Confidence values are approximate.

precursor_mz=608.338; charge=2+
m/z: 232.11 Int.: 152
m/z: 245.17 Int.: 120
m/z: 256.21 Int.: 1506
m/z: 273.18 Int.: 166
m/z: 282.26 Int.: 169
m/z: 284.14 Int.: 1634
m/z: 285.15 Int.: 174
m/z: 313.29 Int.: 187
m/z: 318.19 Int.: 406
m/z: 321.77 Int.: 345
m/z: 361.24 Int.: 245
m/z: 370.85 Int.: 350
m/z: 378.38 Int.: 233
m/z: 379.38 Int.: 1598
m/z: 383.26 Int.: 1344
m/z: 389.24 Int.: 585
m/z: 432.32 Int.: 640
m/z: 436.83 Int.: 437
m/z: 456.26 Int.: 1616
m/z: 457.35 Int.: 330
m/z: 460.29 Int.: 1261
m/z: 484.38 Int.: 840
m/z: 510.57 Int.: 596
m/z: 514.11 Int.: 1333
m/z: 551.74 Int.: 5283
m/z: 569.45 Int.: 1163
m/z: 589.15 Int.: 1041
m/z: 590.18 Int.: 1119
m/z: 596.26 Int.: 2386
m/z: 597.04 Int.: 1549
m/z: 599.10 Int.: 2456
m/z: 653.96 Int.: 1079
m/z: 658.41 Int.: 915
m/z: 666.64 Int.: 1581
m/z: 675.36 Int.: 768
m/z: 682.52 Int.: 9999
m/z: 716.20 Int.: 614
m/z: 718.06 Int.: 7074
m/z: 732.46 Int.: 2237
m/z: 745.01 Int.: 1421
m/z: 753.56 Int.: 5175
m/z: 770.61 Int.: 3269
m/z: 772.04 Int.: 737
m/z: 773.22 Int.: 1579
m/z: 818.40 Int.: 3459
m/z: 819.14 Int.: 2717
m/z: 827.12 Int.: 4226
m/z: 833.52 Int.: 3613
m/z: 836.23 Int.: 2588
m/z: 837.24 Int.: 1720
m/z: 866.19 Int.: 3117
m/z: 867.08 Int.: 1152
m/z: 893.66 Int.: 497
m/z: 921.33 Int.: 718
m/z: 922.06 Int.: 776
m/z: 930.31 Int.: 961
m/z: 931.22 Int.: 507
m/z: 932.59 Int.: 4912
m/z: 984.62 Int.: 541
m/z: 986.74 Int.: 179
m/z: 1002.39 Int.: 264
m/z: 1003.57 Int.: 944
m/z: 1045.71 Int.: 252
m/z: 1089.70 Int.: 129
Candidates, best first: {"[Carbamidomethyl]-ILVTGGDSAIGR": "55%"}
Explained peaks: y7+ at 675.36, y8+ at 732.46, y9+ at 833.52, y10+ at 932.59, y11+ at 1045.71, b2+ at 284.14, b3+ at 383.26, b4+ at 484.38, b10+ at 984.62, y7-NH3+ at 658.41, a2+ at 256.21

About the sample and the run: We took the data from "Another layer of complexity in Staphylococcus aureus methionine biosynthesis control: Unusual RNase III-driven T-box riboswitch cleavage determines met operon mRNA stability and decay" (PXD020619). The material is from Staphylococcus aureus subsp. aureus str. Newman. The sample: strain: Newman; material: cells; medium: chemically defined medium without methionine; treatment: methionine addition after methionine deprivation; dose: 10 mM methionine. Peptides were produced with trypsin as the protease. Fragment tolerance: 0.5 m/z.